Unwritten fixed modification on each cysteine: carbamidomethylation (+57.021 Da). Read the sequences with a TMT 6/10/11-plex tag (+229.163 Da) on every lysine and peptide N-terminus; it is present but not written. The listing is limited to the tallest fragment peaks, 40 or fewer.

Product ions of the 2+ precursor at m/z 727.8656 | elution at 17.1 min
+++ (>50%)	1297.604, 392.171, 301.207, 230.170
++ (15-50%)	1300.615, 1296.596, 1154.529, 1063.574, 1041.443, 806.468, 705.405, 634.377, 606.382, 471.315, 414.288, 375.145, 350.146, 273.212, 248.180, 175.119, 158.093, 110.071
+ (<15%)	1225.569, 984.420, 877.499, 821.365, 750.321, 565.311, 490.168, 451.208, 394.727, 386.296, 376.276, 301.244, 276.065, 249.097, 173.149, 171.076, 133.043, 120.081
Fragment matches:
175.119 y1
392.171 y3
750.321 y7
821.365 y8
984.420 y9
1041.443 y10
1154.529 y11
301.207 b1
414.288 b2
471.315 b3
634.377 b4
806.468 b6
877.499 b7
1063.574 b9
158.093 y1-NH3
375.145 y3-NH3
490.168 y4-NH3
273.212 a1
386.296 a2
606.382 a4
276.065 internal DC
133.043 C(cam) immonium
230.170 intact tag
Leading candidate: AIGYATAADCGR
Confidence: confident, 99%
PTMs: only the fixed ones; Molecular formula: C58[13C]4H100N17[15N]O20S; Calculated mass: 1453.7187 Da; Share of listed intensity explained: 67%; Bond coverage: 9 of 11; Organism: Homo sapiens; Precursor neutral mass: 1453.717 Da

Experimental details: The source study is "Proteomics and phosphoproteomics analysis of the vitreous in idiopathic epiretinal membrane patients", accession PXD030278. The sample analysed here came from Homo sapiens. The study characterizes the vitreous proteome and phosphoproteome of patients with idiopathic epiretinal membrane, compared with patients with idiopathic macular hole as controls, to find fibrosis-related biomarkers and therapeutic targets. Samples were TMT-labelled and pooled, with parallel reaction monitoring used for verification. Digestion was done with trypsin. Fragmentation: HCD; instrument: Orbitrap Exploris 480.